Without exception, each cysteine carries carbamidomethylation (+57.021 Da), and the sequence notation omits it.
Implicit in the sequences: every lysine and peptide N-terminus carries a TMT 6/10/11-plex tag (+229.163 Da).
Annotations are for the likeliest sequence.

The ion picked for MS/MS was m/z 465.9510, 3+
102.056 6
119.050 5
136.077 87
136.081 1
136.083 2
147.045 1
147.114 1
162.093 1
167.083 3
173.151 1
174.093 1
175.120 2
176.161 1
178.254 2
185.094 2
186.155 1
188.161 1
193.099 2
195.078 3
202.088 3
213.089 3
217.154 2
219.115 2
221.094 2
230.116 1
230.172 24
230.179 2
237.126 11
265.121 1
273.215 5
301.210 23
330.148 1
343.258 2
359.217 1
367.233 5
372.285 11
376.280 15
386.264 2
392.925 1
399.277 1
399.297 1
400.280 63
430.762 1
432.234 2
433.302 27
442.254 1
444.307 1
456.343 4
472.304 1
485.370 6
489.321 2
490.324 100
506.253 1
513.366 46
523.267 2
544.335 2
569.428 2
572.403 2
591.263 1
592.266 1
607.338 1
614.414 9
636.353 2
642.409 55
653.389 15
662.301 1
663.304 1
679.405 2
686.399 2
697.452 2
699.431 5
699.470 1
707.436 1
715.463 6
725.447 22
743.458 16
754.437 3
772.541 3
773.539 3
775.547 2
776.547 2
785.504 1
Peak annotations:
- 376.28: y1 +K
- 433.30: y2 +G
- 217.15: y2^2
- 490.32: y3 +G
- 653.39: y4 +Y
- 754.44: y5 +T
- 301.21: b1 +A
- 400.28: b2 +V
- 513.37: b3 +I
- 642.41: b4 +E
- 743.46: b5 +T
- 725.45: b5-H2O
- 273.22: a1
- 372.29: a2
- 485.37: a3
- 614.41: a4
- 715.46: a5
- 193.10: YG-CO internal
- 221.09: YG internal
- 237.13: TY-CO internal
- 265.12: TY internal
- 102.06: immonium E
- 136.08: immonium Y
- 230.17: intact tag
Top candidate: AVIETYGGK (99%)
Modified residues: only the fixed ones | Formula: C58[13C]8H108N12[15N]2O18 | Calculated mass: 1394.8175 Da | Precursor error: +9.8 ppm | Intensity explained: 84% | Cleavages seen: 8 of 8 | Organism: Desulfitobacterium hafniense | Order taken from the database: none

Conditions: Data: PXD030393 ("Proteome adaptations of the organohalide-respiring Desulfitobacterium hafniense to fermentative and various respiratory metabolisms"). The sample under study is from Desulfitobacterium hafniense DCB-2. Recorded for this sample: strain: DCB-2; material: cells; extract: OFF-Gel peptide fraction; fraction: 07. The protease used was trypsin. Instrument: Orbitrap Fusion Lumos (fragmentation by HCD).